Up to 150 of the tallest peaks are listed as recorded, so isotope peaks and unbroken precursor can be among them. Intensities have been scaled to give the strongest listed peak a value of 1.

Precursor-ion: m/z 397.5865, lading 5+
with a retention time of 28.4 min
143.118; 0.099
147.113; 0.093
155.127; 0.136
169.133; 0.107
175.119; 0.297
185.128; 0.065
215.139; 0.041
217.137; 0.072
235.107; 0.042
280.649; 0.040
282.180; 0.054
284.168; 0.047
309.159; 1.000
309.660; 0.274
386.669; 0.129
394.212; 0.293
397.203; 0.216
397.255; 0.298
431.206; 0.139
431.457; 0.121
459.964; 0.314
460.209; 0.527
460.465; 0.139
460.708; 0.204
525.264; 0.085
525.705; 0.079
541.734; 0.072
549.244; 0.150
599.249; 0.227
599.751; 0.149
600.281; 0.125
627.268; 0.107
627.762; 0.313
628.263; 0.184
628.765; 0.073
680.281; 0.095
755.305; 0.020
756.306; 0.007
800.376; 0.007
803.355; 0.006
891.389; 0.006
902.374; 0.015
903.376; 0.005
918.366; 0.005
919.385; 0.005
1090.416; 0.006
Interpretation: FDDRGRGDYDGIGGRGDR
Conf.: fairly confident
Other possibilities: nothing close
Modified residues: none
Formula: C80H122N30O30
Calculated mass: 1982.8943 Da
Mass error: +0.9 ppm
Intensity explained: 59%
Bond coverage: 7 of 17
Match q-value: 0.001
Observed mass: 1982.896 Da
Stretches of unproven order: F1-D8, G14-D17
Assigned peaks: y1 = 175.119 | y5^2 = 280.649 | y6^2 = 309.159 | y8^2 = 394.212 | b8^2 = 460.209 | b9^2 = 541.734 | b10^2 = 599.249 | b11^2 = 627.762 | y6-NH3 = 600.281 | b8-NH3 = 902.374 | a2 = 235.107 | y6^2 13C = 309.660 | b8^2 13C = 460.708 | b10^2 13C = 599.751 | b11^2 13C = 628.263 | b11^2 13C2 = 628.765 | b8-NH3 13C = 903.376

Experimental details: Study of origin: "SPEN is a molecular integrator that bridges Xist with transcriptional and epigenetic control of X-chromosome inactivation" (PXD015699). organism=Mus musculus. Sample conditions: material: nuclear extract; extract: GFP-trap immunoprecipitate. The enzyme used for digestion was trypsin. The measurements used Q Exactive HF-X as the mass spectrometer and HCD for fragmentation.